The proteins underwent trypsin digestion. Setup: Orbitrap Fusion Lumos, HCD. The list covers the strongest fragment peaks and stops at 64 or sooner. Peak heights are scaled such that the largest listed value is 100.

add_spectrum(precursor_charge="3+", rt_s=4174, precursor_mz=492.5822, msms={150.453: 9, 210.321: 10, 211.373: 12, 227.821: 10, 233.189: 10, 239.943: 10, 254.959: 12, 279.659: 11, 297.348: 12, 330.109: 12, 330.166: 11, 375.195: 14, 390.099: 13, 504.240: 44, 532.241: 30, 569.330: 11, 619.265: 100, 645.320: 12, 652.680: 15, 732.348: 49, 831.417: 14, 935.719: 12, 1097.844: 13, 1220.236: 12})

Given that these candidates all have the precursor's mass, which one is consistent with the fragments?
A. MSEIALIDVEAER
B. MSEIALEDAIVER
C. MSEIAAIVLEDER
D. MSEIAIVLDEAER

(D)

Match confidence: 99%
Peak assignments: y3 at 375.20; y4 at 504.24; y5 at 619.27; y6 at 732.35; y7 at 831.42; b5 at 532.24; b6 at 645.32; b3-H2O at 330.11; int SEI at 330.17